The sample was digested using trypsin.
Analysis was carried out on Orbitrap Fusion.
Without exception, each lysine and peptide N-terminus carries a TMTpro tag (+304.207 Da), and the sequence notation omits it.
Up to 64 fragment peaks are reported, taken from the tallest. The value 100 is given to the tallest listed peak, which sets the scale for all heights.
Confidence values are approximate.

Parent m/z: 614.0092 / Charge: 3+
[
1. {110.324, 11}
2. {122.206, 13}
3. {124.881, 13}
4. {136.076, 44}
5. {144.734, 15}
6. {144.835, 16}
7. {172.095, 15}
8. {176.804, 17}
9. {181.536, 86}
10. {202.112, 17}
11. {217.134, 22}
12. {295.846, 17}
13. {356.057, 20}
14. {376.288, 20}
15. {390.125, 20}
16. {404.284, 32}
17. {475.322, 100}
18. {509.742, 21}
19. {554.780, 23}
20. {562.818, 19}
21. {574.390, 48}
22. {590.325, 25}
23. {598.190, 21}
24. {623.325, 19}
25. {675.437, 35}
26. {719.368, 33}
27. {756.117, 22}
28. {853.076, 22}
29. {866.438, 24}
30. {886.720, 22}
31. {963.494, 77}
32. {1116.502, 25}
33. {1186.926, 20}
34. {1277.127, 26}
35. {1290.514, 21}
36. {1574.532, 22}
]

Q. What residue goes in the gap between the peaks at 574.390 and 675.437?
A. Between the peaks lies a gap of 101.047, matching threonine (T), for which the residue mass is 101.048.

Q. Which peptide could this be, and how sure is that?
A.
1. VAVTTTPFENTSIR (near certain)

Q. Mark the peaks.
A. a1 = 376.29, b1 = 404.28, b2 = 475.32, b3 = 574.39, y5 = 590.33, b4 = 675.44, y6 = 719.37, y7 = 866.44, y8 = 963.49

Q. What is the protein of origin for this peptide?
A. Microtubule-associated serine/threonine-protein kinase 1 (Mast1, Q9R1L5), residues 1049 to 1062.

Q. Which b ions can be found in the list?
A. b1, b2, b3 and b4.